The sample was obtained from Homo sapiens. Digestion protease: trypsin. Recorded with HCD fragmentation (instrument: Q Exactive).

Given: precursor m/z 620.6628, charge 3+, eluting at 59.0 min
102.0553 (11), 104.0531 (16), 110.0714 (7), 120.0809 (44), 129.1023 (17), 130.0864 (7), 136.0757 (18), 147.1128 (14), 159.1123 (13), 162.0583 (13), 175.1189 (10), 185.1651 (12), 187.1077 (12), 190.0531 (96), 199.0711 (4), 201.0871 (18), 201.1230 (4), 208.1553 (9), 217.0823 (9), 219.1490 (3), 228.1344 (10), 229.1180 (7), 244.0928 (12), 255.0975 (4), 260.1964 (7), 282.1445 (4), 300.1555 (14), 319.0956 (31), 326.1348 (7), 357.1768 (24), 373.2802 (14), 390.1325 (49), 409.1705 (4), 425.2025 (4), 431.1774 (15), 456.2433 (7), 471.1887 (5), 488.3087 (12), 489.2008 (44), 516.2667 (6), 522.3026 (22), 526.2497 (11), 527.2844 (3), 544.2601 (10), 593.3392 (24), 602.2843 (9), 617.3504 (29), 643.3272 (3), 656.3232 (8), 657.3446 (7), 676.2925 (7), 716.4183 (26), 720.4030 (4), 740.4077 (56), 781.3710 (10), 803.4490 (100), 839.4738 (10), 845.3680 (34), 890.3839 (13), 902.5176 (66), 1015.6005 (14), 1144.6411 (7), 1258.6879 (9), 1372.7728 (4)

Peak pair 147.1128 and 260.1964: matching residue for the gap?
Gap 113.0836: leucine or isoleucine (L/I), residue mass 113.0841.

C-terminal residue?
Lysine (K)

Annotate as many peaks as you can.
803.4490: y_7
190.0531: b_1
902.5176: y_8
390.1325: b_3
489.2008: b_4
845.3680: b_7
319.0956: b_2
617.3504: y_5
716.4183: y_6
357.1768: internal LNE
201.0871: internal EA
129.1023: y_1-H2O
104.0531: immonium M
431.1774: internal SVED
373.2802: y_3
1015.6005: y_9
147.1128: y_1
300.1555: internal EAV
162.0583: a_1
159.1123: internal VS-CO
244.0928: internal NE
488.3087: y_4
187.1077: internal VS
102.0553: immonium E
228.1344: internal LN
781.3710: b_7-CH4SO
602.2843: b_5
1258.6879: y_11
456.2433: internal VLNE
1144.6411: y_10
260.1964: y_2
229.1180: internal VE
326.1348: b_3-CH4SO
130.0864: y_1-NH3
471.1887: b_4-H2O
255.0975: b_2-CH4SO
282.1445: internal EAV-H2O
201.1230: internal VE-CO
425.2025: b_4-CH4SO

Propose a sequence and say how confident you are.
(+42.01)-M(+15.99)EAVLNELVSVEDLLK (99%)
Probable second peptide in the scan: FGVEQDVDMVFASFIR (3+, m/z 620.64): y_1 175.1189, y_4 522.3026, y_5 593.3392, b_6 676.2925, y_6 740.4077, y_7 839.4738, b_8 890.3839